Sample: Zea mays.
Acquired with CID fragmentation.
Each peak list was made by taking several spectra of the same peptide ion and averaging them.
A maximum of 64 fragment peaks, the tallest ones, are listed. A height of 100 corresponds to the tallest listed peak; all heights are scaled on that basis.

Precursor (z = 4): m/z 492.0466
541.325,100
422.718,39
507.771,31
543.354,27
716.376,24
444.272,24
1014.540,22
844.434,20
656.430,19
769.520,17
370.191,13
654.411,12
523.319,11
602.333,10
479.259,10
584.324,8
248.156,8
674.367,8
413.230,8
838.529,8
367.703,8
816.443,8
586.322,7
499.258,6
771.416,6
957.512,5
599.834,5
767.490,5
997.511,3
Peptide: HLHTINQLGIALIPPVTK
Assignment confidence: 99%
Lower-ranked matches: nothing close
Modifications: none
Calculated monoisotopic mass: 1964.1571 Da
Matched intensity: 79%
Cleavages seen: 11 of 17
Assignments: 248.156 [y2], 444.272 [y4], 541.325 [y5], 654.411 [y6], 767.490 [y7], 838.529 [y8], 602.333 [b5], 716.376 [b6], 844.434 [b7], 422.718 [b7++], 957.512 [b8], 479.259 [b8++], 1014.540 [b9], 507.771 [b9++], 599.834 [b11++], 523.319 [y5-H2O], 370.191 [b3-H2O], 584.324 [b5-H2O], 997.511 [b9-NH3], 499.258 [b9-NH3++], 816.443 [a7]